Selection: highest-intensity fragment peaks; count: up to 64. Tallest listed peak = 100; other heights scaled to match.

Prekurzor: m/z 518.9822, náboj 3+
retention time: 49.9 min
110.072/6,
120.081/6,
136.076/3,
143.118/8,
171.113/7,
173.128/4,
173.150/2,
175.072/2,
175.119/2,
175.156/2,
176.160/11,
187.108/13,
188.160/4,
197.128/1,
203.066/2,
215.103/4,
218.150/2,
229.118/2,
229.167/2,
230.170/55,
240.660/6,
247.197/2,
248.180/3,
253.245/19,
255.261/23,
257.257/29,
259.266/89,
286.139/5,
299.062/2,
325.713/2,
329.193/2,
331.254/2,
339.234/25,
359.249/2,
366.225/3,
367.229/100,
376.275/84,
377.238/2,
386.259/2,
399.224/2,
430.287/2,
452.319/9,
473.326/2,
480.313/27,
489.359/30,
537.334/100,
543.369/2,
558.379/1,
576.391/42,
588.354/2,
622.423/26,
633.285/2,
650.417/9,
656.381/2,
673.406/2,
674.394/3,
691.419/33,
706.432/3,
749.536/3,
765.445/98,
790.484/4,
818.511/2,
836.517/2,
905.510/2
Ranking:
1) (tmt)-HIGIDVN(deam)SIK(tmt) (99%)
Chemical formula: C64[13C]8H121N15[15N]2O20
Matched intensity: 75%
Cleavages seen: 9 of 9
Stretches of unproven order: none
Matched peaks: imm(H) = 110.072, internal IG-28 = 143.118, internal IG = 171.113, internal N(deam)S-28 = 175.072, internal DV-28 = 187.108, internal N(deam)S = 203.066, internal DV = 215.103, internal ID = 229.118, intact tag = 230.170, b2(2+) = 240.660, internal GID = 286.139, b4(2+) = 325.713, a1 = 339.234, y1-17 = 359.249, b1 = 367.229, y1 = 376.275, internal IGID = 399.224, a2 = 452.319, b2 = 480.313, y2 = 489.359, b3 = 537.334, y3-18 = 558.379, y3 = 576.391, a4 = 622.423, b4 = 650.417, y4-18 = 673.406, y4-17 = 674.394, y4 = 691.419, b5 = 765.445, y5 = 790.484, y6 = 905.510

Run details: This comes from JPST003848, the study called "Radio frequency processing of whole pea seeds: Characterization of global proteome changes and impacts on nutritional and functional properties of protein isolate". Source organism: Lathyrus oleraceus subsp. oleraceus. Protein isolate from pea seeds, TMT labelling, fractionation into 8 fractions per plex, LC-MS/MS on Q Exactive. The sample: material: seed protein isolate. The proteins were cleaved with trypsin. Spectrometer: Q Exactive.